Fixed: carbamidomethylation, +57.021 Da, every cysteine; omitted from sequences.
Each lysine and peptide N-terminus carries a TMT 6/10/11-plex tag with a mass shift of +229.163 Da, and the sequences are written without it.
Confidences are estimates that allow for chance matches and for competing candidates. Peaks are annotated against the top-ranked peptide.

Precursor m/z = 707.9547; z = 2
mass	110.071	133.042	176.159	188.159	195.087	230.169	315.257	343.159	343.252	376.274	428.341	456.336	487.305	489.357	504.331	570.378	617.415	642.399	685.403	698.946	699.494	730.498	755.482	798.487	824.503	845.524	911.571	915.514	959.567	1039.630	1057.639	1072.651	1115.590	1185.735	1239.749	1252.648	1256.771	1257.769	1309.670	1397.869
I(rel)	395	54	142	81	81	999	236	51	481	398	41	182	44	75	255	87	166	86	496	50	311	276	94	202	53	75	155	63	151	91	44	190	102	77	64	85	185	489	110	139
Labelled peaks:
cleaved tag: 230.17
a1: 315.26
int. LND: 343.16
b1: 343.25
y1: 376.27
a2: 428.34
b2: 456.34
y2-17: 487.31
y2: 504.33
b3: 570.38
y3: 617.42
b4: 685.40
precursor-18^2: 698.95
y4: 730.50
b5: 798.49
y5: 845.52
b6: 911.57
y6: 959.57
b7: 1039.63
y7: 1072.65
Peptide call: LLNDLLQK
How sure: 99%
Mass error: -0.9 ppm; Explained intensity: 63%; Cleavages seen: 7 of 7; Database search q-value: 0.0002; Taxon: Nematostella vectensis; Order not fixed by the main ion series: none

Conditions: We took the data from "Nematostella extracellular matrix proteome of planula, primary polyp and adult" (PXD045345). Organism(s): Nematostella vectensis. Experimental condition: material: decellularized mesoglea (extracellular matrix). Digestion: trypsin. Instrument used: Q Exactive.